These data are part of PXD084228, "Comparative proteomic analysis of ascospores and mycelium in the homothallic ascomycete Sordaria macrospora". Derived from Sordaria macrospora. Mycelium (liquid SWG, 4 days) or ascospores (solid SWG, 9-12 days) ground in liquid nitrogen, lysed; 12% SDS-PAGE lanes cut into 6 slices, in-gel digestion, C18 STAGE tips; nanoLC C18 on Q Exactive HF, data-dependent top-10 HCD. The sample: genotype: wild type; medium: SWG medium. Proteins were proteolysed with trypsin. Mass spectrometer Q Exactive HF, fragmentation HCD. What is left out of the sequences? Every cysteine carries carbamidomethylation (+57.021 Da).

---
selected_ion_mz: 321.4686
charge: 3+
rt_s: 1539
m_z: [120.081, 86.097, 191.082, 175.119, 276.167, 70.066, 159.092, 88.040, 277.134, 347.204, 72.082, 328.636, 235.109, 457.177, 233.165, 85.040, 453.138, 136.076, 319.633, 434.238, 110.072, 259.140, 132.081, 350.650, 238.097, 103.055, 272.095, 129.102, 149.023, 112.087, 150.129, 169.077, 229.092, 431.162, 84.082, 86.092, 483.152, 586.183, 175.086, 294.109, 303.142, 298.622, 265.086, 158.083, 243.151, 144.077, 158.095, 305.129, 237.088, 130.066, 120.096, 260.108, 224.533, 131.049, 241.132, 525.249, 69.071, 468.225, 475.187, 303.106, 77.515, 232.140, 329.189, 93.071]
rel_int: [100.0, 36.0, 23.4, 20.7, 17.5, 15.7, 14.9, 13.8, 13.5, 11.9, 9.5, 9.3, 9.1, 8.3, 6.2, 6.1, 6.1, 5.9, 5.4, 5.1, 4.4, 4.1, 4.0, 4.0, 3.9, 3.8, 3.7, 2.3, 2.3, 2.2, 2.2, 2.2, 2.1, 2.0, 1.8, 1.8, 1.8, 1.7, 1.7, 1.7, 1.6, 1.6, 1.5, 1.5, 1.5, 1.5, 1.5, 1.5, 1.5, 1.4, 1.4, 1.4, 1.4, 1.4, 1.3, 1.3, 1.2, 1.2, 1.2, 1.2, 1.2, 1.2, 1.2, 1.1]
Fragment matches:
mz,ion
175.119,y1
276.167,y2
347.204,y3
434.238,y4
294.109,y5++
350.650,y6++
158.095,y1-NH3
259.140,y2-NH3
88.040,a1
235.109,a2
86.097,imm L/I
112.087,imm R-NH3
120.081,imm F
Shortlist:
  DFIDSATR with a calcium ion in place of two protons (+37.947 Da) (unlocalised)	0.90